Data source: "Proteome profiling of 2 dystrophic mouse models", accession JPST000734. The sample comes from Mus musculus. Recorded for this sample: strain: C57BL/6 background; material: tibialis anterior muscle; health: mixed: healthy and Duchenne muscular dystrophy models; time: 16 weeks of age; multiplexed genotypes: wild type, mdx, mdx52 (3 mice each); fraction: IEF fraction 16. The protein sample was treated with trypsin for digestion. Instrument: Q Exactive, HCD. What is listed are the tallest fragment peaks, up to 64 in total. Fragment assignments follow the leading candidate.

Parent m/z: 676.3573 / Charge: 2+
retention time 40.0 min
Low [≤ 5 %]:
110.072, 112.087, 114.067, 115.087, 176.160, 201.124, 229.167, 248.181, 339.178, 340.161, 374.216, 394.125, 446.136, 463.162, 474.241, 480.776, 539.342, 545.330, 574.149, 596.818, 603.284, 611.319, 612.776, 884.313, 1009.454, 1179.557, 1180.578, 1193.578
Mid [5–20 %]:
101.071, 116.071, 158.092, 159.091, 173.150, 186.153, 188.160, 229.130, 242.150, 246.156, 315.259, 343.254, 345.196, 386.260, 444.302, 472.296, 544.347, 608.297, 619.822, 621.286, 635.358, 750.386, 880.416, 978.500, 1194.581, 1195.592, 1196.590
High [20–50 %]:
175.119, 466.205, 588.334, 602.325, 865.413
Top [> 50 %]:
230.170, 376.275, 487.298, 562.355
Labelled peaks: 101.07 imm Q | 112.09 imm R-NH3 | 158.09 y1-NH3 | 175.12 y1 | 229.13 y2-NH3 | 230.17 whole tag | 246.16 y2 | 315.26 a1 | 343.25 b1 | 374.22 y3 | 394.13 int. YDD | 444.30 a2 | 472.30 b2 | 487.30 y4 | 602.33 y5 | 635.36 b3 | 750.39 b4 | 865.41 b5 | 880.42 y7 | 978.50 b6 | 1009.45 y8
Proposed peptide: (+229.16)-LEYDDIQAR - secure
PTMs: a TMT 6/10/11-plex tag on the N-terminus
Monoisotopic mass: 1350.6982 Da
Error: +1.3 ppm
Backbone bonds with an ion: 8 of 8
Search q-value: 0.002
Species: Mus musculus
Termini: one end was not made by the enzyme
Order taken from the database: none